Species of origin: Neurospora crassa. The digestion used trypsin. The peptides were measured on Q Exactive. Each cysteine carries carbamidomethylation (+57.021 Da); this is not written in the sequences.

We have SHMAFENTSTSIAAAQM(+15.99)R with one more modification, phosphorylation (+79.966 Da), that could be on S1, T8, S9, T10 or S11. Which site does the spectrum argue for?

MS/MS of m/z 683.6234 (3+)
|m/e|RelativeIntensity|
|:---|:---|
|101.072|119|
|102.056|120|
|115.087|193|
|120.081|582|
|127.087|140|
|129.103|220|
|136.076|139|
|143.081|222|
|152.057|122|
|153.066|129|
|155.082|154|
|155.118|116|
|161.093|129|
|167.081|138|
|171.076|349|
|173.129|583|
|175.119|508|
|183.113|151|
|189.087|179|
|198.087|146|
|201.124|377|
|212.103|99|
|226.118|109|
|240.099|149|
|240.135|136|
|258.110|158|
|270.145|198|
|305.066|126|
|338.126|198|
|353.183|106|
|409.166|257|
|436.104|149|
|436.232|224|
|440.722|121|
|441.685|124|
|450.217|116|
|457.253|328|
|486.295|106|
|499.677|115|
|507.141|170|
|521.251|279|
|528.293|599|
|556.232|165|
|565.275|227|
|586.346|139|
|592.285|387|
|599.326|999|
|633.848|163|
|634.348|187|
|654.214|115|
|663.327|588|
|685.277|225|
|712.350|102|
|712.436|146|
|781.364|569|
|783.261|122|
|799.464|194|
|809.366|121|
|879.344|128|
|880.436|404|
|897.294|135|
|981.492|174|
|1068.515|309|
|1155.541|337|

So it is S1: S(+79.97)HMAFENTSTSIAAAQM(+15.99)R. S1 fits b3 at 436.104, b4 at 507.141 and b7 at 897.294; the alternative, T8, fails to. Looking at b3 at 436.104, b4 at 507.141 and b7 at 897.294, the match is with S1, not with S9. The ion evidence from b3 at 436.104, b4 at 507.141 and b7 at 897.294 matches a modified S1 and not a modification on T10.

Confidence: 0.99
Identified fragments:
175.119 → y1
450.217 → y3
521.251 → y4
592.285 → y5
663.327 → y6
305.066 → b2
436.104 → b3
507.141 → b4
654.214 → b5
783.261 → b6
897.294 → b7
499.677 → b8^2+
153.066 → y2-NH3^2+
457.253 → y4-CH4SO
528.293 → y5-CH4SO
599.326 → y6-CH4SO
338.126 → b3-H3PO4
409.166 → b4-H3PO4
556.232 → b5-H3PO4
685.277 → b6-H3PO4
101.072 → imm(Q)
102.056 → imm(E)
120.081 → imm(F)